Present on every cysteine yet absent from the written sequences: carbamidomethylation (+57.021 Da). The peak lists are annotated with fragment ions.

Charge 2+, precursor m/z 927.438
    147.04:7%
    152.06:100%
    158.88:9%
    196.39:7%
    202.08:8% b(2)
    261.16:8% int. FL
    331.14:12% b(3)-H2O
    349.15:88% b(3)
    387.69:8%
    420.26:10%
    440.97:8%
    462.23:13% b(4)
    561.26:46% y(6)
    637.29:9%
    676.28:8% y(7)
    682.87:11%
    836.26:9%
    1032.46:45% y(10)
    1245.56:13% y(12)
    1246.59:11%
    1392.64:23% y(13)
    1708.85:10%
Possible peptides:
1. NSFLFNVLQDDGGDQGK	very likely, 90%
Elemental formula: C80H120N22O29
Share of listed intensity explained: 57%
Bond coverage: 7 of 16
Neutral mass: 1852.861 Da
Residues the ladder does not order: N1-S2, N6-V7, L8-D10, G12-K17

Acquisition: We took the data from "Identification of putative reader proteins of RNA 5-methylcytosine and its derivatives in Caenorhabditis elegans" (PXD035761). The sample was taken from Caenorhabditis elegans. Sample conditions: material: whole worm lysate, RNA bait pulldown; time: gravid adult; medium: NGM plates with E. coli HB101. The proteins had been digested by trypsin. Spectrometer: Q Exactive. Processing: isotope clusters collapsed and converted to charge 1; other peaks left as measured.